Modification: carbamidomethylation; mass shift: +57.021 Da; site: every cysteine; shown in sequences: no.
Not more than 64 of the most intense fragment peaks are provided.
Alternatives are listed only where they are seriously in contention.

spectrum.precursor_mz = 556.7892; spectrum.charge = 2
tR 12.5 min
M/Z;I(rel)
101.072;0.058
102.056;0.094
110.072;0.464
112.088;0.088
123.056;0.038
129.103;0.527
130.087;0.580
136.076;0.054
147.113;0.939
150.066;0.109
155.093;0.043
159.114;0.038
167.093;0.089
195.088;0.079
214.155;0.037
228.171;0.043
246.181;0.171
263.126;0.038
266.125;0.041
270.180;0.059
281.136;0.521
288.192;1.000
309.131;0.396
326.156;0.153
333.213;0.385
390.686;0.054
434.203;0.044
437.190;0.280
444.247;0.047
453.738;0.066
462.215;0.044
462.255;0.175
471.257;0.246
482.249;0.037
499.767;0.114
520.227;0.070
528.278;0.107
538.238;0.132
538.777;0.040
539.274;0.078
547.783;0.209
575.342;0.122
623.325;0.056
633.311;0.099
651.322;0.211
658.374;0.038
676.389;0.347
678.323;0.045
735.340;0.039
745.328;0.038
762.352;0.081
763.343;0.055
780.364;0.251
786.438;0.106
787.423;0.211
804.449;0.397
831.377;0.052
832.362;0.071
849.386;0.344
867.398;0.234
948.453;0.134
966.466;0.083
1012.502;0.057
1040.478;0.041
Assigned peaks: 147.113 [y_1], 130.087 [y_1-NH3], 129.103 [y_1-H2O], 281.136 [a_4], 110.072 [H immonium], 804.449 [y_7], 309.131 [b_4], 333.213 [y_3], 676.389 [y_6], 849.386 [b_9-H2O], 437.190 [b_5], 780.364 [b_8], 471.257 [y_8++], 867.398 [b_9], 787.423 [y_7-NH3], 651.322 [b_7], 547.783 [parent-H2O++], 462.255 [y_4], 246.181 [y_2], 948.453 [b_10-H2O], 538.238 [b_6], 575.342 [y_5], 499.767 [y_9++], 528.278 [y_10++], 786.438 [y_7-H2O], 633.311 [b_7-H2O], 102.056 [E immonium], 167.093 [internal GH-CO], 966.466 [b_10], 762.352 [b_8-H2O], 195.088 [internal GH], 520.227 [b_6-H2O], 101.072 [Q immonium], 623.325 [a_7], 763.343 [b_8-NH3], 390.686 [b_8++], 444.247 [y_4-H2O], 434.203 [b_9++], 228.171 [y_2-H2O], 266.125 [internal HQ], 658.374 [y_6-H2O]
Peptide: GGGHQTLESVK
How sure: 99%
Calculated mass: 1111.5622 Da; Precursor error: +1.5 ppm; Intensity explained: 79%; Cleavages seen: 10 of 10; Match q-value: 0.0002; Protein: Desmocollin-1 (DSC1, Q08554); Location: 794-804; Taxon: Homo sapiens; Measured neutral mass: 1111.564 Da; Order not fixed by the main ion series: none

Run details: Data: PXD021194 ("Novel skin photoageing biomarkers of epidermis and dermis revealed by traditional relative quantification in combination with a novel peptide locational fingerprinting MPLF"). Species of origin: Homo sapiens. Sample conditions: material: skin epidermis. For digestion, trypsin was used. The instrument in this experiment was Q Exactive; ions were fragmented by HCD.